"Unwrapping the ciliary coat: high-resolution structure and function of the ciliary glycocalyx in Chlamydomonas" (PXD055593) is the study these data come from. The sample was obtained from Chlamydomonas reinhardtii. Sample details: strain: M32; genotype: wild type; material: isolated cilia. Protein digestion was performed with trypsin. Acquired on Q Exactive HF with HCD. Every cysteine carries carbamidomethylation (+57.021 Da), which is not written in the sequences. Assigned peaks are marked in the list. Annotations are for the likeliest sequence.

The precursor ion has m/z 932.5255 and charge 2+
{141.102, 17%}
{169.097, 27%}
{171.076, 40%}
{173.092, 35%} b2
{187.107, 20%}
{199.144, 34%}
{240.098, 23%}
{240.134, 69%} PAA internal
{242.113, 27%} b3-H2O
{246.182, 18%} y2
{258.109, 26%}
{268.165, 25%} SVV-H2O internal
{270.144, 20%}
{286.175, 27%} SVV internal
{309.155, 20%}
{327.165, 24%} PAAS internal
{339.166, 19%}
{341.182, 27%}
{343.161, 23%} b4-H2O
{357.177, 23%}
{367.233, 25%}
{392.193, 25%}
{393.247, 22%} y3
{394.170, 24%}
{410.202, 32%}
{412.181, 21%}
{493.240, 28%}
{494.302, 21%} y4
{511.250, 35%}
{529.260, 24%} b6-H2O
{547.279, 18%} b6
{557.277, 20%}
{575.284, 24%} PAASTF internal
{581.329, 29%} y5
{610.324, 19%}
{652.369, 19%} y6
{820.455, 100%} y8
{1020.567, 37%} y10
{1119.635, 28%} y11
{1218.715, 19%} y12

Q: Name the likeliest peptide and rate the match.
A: {"ATSTSVVVVSLPAASTFVK": "almost certain, 99%"}

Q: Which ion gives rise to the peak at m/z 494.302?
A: mz=494.302; ion=y4; description=the last 4 residues (TFVK), charge 1+

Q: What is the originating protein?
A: Uncharacterized protein (CHLRE_09g392867v5, A0A2K3DCH9), residues 1037 to 1055; it is shared, with other genes numbering 1.